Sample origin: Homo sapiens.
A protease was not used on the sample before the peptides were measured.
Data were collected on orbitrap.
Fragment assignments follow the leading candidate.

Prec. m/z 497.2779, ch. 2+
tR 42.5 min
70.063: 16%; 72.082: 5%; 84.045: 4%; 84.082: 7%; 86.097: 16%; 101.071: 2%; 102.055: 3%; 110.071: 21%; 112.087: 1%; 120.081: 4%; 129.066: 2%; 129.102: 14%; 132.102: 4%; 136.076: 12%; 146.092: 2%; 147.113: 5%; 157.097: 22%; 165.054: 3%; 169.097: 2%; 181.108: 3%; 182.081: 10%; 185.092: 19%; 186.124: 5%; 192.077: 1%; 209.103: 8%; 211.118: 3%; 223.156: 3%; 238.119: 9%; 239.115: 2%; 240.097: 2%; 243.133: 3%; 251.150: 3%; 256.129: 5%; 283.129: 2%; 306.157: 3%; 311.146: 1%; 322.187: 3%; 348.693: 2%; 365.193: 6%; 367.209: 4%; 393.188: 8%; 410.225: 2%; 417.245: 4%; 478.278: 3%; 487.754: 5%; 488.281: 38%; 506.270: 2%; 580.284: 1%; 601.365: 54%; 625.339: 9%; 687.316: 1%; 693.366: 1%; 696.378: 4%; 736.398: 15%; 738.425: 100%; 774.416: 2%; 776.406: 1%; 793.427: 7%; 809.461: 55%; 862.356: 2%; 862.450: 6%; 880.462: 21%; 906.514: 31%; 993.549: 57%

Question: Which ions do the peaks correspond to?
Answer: 84.045 = imm E-H2O; 86.097 = imm L/I; 102.055 = imm E; 110.071 = imm H; 112.087 = imm R-NH3; 132.102 = y1; 157.097 = a2; 169.097 = int. PA; 181.108 = int. AH-CO; 185.092 = b2; 209.103 = int. AH; 223.156 = int. HL-CO; 238.119 = b3-H2O; 243.133 = y2-H2O; 251.150 = int. HL; 256.129 = b3; 306.157 = int. PAH; 322.187 = int. AHL; 365.193 = a4; 367.209 = b7²⁺; 393.188 = b4; 417.245 = y3; 478.278 = a5; 488.281 = y4; 506.270 = b5; 601.365 = y5; 738.425 = y6; 809.461 = y7; 862.450 = b8; 906.514 = y8; 993.549 = precursor

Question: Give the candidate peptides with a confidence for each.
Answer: SPAHLAREL
Est. probability: 99%
Next best: n/a

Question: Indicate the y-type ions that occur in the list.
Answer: y1, y3, y4, y5, y6, y7 and y8.

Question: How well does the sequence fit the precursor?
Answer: The error is +0.9 ppm, given a calculated m/z of 497.2774.

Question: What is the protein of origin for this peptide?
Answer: Pleckstrin homology domain-containing family G member 3 (PLEKHG3, A1L390), residues 876 to 884.

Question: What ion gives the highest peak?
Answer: m/z 738.425 is assigned as y6, that is, the last 6 residues (HLAREL), charge 1+.